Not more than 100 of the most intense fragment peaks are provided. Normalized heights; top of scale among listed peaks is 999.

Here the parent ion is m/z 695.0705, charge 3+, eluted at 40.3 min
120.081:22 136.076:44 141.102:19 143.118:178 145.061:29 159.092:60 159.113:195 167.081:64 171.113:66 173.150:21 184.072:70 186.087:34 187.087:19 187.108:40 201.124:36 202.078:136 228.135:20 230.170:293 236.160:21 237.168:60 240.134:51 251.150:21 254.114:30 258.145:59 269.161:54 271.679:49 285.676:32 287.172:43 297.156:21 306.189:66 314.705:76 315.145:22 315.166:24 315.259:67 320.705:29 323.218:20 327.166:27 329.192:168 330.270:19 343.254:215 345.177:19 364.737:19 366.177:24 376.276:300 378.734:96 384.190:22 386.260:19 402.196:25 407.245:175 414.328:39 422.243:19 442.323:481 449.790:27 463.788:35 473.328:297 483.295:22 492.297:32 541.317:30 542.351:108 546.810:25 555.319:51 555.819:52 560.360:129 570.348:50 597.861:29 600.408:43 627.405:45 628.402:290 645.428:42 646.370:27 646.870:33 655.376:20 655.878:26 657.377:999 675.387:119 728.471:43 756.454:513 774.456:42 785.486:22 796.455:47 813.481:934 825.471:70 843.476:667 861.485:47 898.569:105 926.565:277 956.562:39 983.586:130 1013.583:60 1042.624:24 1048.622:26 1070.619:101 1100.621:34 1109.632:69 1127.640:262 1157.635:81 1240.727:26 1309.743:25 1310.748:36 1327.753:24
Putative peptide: unknown

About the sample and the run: Organism(s): Chryseobacterium sp. P567. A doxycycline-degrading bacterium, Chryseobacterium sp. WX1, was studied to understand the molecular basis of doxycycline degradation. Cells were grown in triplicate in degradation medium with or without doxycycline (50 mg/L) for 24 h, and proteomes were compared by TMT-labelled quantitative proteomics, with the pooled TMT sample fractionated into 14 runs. Conditions of this sample: strain: WX1; material: cells; time: 24 h; medium: doxycycline degradation medium. Digest: trypsin. Spectra from Orbitrap Exploris 480, fragmentation method HCD.